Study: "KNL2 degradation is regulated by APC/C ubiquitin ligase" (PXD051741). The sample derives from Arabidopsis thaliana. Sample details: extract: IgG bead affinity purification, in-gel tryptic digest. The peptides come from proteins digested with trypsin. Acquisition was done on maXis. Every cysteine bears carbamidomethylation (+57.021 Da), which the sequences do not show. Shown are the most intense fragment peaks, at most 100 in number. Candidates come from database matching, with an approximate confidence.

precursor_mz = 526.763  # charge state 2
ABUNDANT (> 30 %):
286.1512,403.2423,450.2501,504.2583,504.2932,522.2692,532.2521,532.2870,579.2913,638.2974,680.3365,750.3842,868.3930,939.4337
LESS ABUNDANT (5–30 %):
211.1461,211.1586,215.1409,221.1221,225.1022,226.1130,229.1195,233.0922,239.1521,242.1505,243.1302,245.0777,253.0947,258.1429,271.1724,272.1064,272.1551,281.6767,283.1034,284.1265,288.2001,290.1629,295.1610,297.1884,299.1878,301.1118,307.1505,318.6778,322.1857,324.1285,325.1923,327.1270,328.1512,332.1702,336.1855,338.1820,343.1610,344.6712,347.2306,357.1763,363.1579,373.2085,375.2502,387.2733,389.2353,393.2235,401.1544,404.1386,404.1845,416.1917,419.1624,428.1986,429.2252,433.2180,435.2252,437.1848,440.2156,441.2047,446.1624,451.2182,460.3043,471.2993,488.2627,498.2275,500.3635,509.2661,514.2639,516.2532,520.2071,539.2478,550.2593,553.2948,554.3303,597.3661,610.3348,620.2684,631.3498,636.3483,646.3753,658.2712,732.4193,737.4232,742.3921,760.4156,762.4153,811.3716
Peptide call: LAGMTEFQR (confidence 99%)
Modified residues: none | Formula: C45H73N13O14S | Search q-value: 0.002 | Measured neutral mass: 1051.511 Da | Residues the ladder does not order: F7-R9
Ion assignments: y7 = 868.3930, y3 = 450.2501, y8 = 939.4337, y5 = 680.3365, y4 = 579.2913, y2-NH3 = 286.1512, b3 = 242.1505, y3-NH3 = 433.2180, y6 = 811.3716